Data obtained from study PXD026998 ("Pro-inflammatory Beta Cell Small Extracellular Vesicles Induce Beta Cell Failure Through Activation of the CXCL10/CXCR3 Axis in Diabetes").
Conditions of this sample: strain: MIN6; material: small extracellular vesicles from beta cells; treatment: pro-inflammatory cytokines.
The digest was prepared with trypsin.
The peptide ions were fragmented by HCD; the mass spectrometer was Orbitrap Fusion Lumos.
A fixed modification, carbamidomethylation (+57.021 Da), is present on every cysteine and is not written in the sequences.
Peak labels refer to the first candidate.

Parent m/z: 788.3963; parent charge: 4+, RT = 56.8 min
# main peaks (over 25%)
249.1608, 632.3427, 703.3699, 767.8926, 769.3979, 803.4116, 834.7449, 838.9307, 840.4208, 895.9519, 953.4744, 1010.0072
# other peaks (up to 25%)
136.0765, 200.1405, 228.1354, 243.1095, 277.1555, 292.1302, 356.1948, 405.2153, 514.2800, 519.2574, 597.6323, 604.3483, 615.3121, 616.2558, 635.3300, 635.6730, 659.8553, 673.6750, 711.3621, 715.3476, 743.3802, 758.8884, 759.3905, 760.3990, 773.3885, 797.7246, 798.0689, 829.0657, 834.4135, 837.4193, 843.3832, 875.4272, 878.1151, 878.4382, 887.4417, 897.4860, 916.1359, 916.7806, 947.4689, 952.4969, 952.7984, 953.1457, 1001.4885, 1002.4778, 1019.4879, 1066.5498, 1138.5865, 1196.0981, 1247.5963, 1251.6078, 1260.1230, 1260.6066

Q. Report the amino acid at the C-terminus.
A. Residue: arginine (R).

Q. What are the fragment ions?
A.
136.08 immonium Y
200.14 internal NI-CO
228.14 internal NI
243.11 internal QN
249.16 a2+
277.16 b2+
292.13 internal YQ
356.19 internal QNI
405.22 b3+
514.28 y5+
519.26 b4+
597.63 y18+++
604.35 a5+
615.31 b5-NH3+
632.34 b5+
635.33 y19+++
659.86 y13++
673.68 y20+++
703.37 y14++
711.36 y21+++
743.38 b6-NH3+
758.89 y15-H2O++
759.39 y23+++
760.40 b6+
767.89 y15++
769.40 y8+
797.72 y24+++
803.41 y16++
838.93 y17++
840.42 y25+++
875.43 b7+
878.12 y26+++
887.44 y18-NH3++
895.95 y18++
897.49 y9+
916.14 y27+++
952.50 y19++
1010.01 y20++
1019.49 b9+
1066.55 y21++
1138.59 y23++
1196.10 y24++
1247.60 b11+
1251.61 y25-NH3++
1260.12 y25++

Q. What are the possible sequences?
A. IYQNIQDGSLDLNAAESGVQHKPSAPQGGR [almost certain]

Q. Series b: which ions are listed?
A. b2, b3, b4, b5, b6, b7, b9 and b11.

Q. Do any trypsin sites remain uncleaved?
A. None.